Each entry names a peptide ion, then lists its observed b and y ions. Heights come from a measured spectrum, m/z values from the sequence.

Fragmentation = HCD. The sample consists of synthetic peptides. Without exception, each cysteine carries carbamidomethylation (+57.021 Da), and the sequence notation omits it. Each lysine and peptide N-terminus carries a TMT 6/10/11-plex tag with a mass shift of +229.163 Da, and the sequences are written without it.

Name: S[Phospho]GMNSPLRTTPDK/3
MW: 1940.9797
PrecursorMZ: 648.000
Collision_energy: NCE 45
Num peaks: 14
294.681 11 y3(2+)
376.276 100 y1
397.169 7 b1
454.190 3 b2
473.780 2 y6(2+)
491.303 12 y2
578.848 3 y8(2+)
585.231 4 b3
588.355 43 y3
622.364 4 y9(2+)
699.273 4 b4
773.416 3 y12(2+)
786.305 2 b5
790.451 8 y5

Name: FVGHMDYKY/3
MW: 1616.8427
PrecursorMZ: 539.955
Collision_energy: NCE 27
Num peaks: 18
182.081 2 y1
335.697 70 b4(2+)
377.239 2 b1
401.218 14 b5(2+)
458.731 71 b6(2+)
474.739 4 y5(2+)
476.307 4 b2
533.328 59 b3
539.339 100 y2
543.268 6 y6(2+)
571.779 1 y7(2+)
621.313 1 y8(2+)
670.387 32 b4
702.402 36 y3
801.428 1 b5
817.429 55 y4
916.455 2 b6
948.470 26 y5

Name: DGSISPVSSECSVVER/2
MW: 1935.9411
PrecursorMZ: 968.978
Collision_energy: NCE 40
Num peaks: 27
175.119 67 y1
304.162 9 y2
345.197 46 b1
402.219 27 b2
403.230 11 y3
489.251 100 b3
502.298 8 y4
589.330 10 y5
602.335 40 b4
689.367 70 b5
749.361 22 y6
786.419 5 b6
878.404 5 y7
885.488 21 b7
965.436 8 y8
972.520 10 b8
1052.468 13 y9
1059.552 3 b9
1151.536 4 y10
1188.595 6 b10
1248.589 23 y11
1335.621 14 y12
1348.625 2 b11
1435.657 2 b12
1448.705 4 y13
1535.737 2 y14
1592.758 13 y15

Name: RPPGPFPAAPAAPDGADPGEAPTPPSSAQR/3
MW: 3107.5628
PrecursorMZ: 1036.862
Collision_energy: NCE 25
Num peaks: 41
175.119 1 y1
371.696 6 y7(2+)
386.271 3 b1
470.746 2 y9(2+)
506.265 2 y10(2+)
525.308 1 b8(2+)
560.827 6 b9(2+)
644.872 3 b11(2+)
647.823 15 y13(2+)
680.390 23 b12(2+)
705.336 2 y14(2+)
742.384 12 y7
786.430 27 b14(2+)
814.941 1 b15(2+)
843.432 1 y8
850.460 7 b16(2+)
875.406 12 y18(2+)
881.519 2 b6
907.973 100 b17(2+)
910.924 2 y19(2+)
940.485 23 y9
956.499 1 b18(2+)
985.010 2 b19(2+)
994.969 7 y21(2+)
1011.522 10 y10
1030.488 3 y22(2+)
1049.531 17 b20(2+)
1085.050 29 b21(2+)
1114.533 1 y24(2+)
1120.646 6 b9
1140.564 2 y11
1184.100 12 b23(2+)
1197.586 2 y12
1288.736 1 b11
1294.639 50 y13
1359.773 7 b12
1362.157 3 y29(2+)
1409.666 3 y14
1537.724 7 y16
1749.804 3 y18
1814.939 3 b17

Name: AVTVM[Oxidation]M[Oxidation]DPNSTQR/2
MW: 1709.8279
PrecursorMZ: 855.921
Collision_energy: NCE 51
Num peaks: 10
175.119 40 y1
301.207 100 b1
303.178 14 y2
400.276 53 b2
404.225 9 y3
491.257 6 y4
501.323 47 b3
600.392 14 b4
605.300 3 y5
702.353 81 y6

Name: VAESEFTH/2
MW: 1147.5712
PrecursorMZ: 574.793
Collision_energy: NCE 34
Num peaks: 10
156.077 100 y1
257.124 24 y2
329.239 9 b1
400.276 5 b2
404.193 4 y3
529.318 10 b3
616.350 7 b4
745.393 25 b5
892.461 7 b6
993.509 5 b7

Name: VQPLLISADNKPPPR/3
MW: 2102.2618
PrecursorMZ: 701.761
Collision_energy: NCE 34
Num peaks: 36
175.119 20 y1
272.172 8 y2
329.239 62 b1
369.224 12 y3
412.271 9 y5(2+)
457.297 100 b2
466.277 76 y4
469.293 75 y6(2+)
526.806 4 y7(2+)
554.350 5 b3
562.325 3 y8(2+)
605.841 11 y9(2+)
662.383 11 y10(2+)
667.434 43 b4
718.925 8 y11(2+)
775.467 6 y12(2+)
780.518 40 b5
819.503 31 b11(2+)
823.535 5 y5
823.993 35 y13(2+)
868.030 4 b12(2+)
888.022 9 y14(2+)
893.602 14 b6
937.578 30 y6
965.082 10 b14(2+)
980.634 5 b7
1051.671 2 b8
1052.605 11 y7
1123.642 12 y8
1166.698 21 b9
1210.674 41 y9
1280.741 5 b10
1323.758 21 y10
1436.842 11 y11
1549.926 5 y12
1646.979 10 y13

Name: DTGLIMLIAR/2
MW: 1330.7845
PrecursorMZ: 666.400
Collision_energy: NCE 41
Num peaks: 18
175.119 80 y1
246.156 13 y2
345.197 33 b1
359.240 6 y3
446.245 8 b2
472.324 7 y4
503.266 23 b3
603.365 9 y5
616.350 79 b4
716.449 9 y6
729.434 100 b5
829.533 5 y7
860.475 83 b6
886.554 15 y8
973.559 30 b7
987.602 57 y9
1086.643 6 b8
1157.680 6 b9

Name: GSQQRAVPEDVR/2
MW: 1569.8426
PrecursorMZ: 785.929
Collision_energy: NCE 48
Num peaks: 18
175.119 44 y1
274.187 100 y2
287.192 5 b1
374.224 7 b2
389.214 3 y3
429.243 2 b6(2+)
478.777 2 b7(2+)
502.282 9 b3
591.825 1 b9(2+)
615.310 3 y5
630.341 7 b4
649.339 3 b10(2+)
785.415 2 y7
786.442 5 b5
857.479 1 b6
956.547 1 b7
1182.643 1 b9
1297.670 3 b10

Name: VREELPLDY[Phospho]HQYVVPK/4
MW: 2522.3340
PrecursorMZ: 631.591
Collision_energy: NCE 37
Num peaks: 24
237.168 7 y2(2+)
307.695 1 b3(2+)
372.216 9 b4(2+)
376.276 16 y1
428.758 7 b5(2+)
473.328 100 y2
477.285 3 b6(2+)
521.259 14 b10(3+)
533.827 3 b7(2+)
563.945 57 b11(3+)
572.397 18 y3
591.340 32 b8(2+)
618.299 14 b12(3+)
651.322 3 b13(3+)
671.465 7 y4
671.842 1 y8(2+)
712.855 9 b9(2+)
743.425 1 b4
781.384 9 b10(2+)
834.529 4 y5
845.414 3 b11(2+)
856.509 3 b5
926.945 1 b12(2+)
1181.673 1 b8

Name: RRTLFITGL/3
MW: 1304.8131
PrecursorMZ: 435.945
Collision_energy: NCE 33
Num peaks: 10
132.102 64 y1
189.123 60 y2
271.690 2 b2(2+)
290.171 7 y3
378.756 8 b4(2+)
452.290 79 b5(2+)
508.832 58 b6(2+)
559.356 34 b7(2+)
587.867 100 b8(2+)
903.573 2 b5

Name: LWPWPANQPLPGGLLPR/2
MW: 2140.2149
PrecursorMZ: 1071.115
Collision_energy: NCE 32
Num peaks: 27
175.119 2 y1
272.172 8 y2
343.254 100 b1
385.256 4 y3
529.334 93 b2
555.361 1 y5
612.383 1 y6
626.386 8 b3
665.385 7 y13(2+)
709.436 22 y7
758.425 4 y14(2+)
806.952 5 y15(2+)
812.466 27 b4
822.520 2 y8
899.991 11 y16(2+)
919.572 34 y9
980.556 4 b6
1047.631 7 y10
1094.599 5 b7
1161.674 8 y11
1222.657 8 b8
1232.711 7 y12
1329.764 73 y13
1432.794 6 b10
1515.843 13 y14
1612.896 99 y15
1798.975 19 y16